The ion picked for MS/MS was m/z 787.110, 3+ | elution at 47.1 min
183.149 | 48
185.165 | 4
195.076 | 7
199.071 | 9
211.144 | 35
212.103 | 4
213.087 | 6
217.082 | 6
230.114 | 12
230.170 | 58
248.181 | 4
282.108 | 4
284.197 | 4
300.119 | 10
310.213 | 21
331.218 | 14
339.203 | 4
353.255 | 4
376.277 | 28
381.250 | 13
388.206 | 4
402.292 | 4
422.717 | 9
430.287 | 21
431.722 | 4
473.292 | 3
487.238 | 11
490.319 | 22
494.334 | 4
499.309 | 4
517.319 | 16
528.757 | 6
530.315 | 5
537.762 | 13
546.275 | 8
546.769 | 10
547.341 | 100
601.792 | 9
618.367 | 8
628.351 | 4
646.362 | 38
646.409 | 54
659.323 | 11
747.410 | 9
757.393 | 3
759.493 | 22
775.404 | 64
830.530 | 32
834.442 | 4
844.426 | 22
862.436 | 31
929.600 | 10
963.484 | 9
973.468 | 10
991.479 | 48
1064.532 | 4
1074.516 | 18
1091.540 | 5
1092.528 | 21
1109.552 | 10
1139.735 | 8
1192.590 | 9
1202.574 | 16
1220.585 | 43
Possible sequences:
1. [TMT6plex]-TVSEESETQPLVALVGNK[TMT6plex] (high)
Modifications: a TMT 6/10/11-plex tag on the N-terminus and a TMT 6/10/11-plex tag on K18
Elemental formula: C97[13C]8H177N23[15N]2O35
Calculated monoisotopic mass: 2358.3048 Da
Intensity explained: 87%
Species: Rattus norvegicus
Order taken from the database: P10-L11
Identified fragments: 183.15: internal-PL-CO | 199.07: internal-SE-H2O | 211.14: internal-PL | 212.10: internal-TQ-H2O | 217.08: internal-SE | 230.11: internal-TQ | 230.17: cleaved tag | 284.20: internal-LVA | 310.21: internal-PLV | 331.22: b1 | 339.20: internal-QPL | 376.28: y1 | 381.25: internal-PLVA | 402.29: a2 | 430.29: b2 | 473.29: y2-NH3 | 490.32: y2 | 494.33: internal-PLVAL | 499.31: b3-H2O | 517.32: b3 | 530.32: y3-NH3 | 547.34: y3 | 618.37: a4 | 628.35: b4-H2O | 646.36: b4 | 646.41: y4 | 747.41: a5 | 757.39: b5-H2O | 759.49: y5 | 775.40: b5 | 830.53: y6 | 834.44: a6 | 844.43: b6-H2O | 862.44: b6 | 929.60: y7 | 963.48: a7 | 973.47: b7-H2O | 991.48: b7 | 1064.53: a8 | 1074.52: b8-H2O | 1092.53: b8 | 1139.74: y9 | 1192.59: a9 | 1202.57: b9-H2O | 1220.59: b9

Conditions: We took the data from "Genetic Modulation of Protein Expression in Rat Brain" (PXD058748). The biological source of the sample is Rattus norvegicus. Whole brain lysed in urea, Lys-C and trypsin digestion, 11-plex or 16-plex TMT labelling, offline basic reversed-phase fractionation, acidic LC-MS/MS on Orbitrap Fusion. Experimental condition: material: whole brain. The peptides come from proteins digested with trypsin. Tandem mass spectra were obtained on Orbitrap Fusion by means of HCD fragmentation.